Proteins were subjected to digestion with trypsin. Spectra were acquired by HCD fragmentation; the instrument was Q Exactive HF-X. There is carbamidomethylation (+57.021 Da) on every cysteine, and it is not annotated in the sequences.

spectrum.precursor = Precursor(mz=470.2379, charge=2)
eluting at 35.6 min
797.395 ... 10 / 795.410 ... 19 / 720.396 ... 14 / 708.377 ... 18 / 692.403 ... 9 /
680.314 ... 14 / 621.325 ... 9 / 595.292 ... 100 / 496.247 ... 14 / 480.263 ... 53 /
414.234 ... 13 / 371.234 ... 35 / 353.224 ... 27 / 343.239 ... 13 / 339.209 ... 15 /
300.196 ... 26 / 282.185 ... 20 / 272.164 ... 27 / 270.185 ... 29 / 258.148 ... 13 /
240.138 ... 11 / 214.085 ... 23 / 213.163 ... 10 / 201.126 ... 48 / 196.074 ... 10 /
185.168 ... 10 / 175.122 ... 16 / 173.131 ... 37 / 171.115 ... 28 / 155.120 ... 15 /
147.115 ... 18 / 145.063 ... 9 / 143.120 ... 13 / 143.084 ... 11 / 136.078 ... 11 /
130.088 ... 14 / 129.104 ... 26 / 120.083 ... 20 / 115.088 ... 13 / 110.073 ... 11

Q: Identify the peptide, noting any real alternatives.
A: GSSIDGFTR
Estimated confidence: secure, 99%
Runners-up: nothing close

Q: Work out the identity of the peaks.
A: 120.083 -> imm F, 145.063 -> b2, 175.122 -> y1, 214.085 -> b3-H2O, 480.263 -> y4, 595.292 -> y5, 708.377 -> y6, 795.410 -> y7

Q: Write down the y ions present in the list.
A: y1, y4, y5, y6 and y7.

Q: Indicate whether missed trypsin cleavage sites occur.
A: Zero.

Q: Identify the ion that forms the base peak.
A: Peak at m/z 595.292, assigned y5: the last 5 residues (DGFTR), charge 1+.

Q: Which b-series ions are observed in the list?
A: b2.